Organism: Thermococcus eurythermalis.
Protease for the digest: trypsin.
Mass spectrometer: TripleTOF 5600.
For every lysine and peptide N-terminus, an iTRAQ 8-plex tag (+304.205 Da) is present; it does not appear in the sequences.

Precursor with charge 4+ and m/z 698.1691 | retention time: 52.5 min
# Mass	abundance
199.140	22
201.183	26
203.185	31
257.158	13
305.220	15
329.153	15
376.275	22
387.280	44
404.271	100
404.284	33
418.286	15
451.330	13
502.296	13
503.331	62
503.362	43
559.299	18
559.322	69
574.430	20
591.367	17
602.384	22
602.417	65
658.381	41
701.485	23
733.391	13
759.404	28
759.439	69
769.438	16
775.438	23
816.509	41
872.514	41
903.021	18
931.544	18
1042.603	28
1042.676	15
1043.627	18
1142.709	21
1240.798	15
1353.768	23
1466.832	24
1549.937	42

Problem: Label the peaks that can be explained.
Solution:
387.280	y3
502.296	y4
559.322	y5
658.381	y6
759.439	y7
872.514	y8
1042.603	y10
1240.798	y12
404.284	b1
503.362	b2
602.417	b3
701.485	b4
816.509	b5
931.544	b6
1549.937	b9
775.438	b9(2+)
903.021	b12(2+)
257.158	y2-17
376.275	a1
574.430	a3
199.140	int VV

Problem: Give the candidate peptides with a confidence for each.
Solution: VVVVDDEGKVVGILTVGDIVR, probability 99%

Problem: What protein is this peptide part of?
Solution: CBS domain-containing protein (TEU_04775, A0A097QT94), residues 94 to 114.

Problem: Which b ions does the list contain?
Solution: b1, b2, b3, b4, b5, b6, b9 and b12.

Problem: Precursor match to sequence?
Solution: Calc. m/z 698.1704, error -1.8 ppm.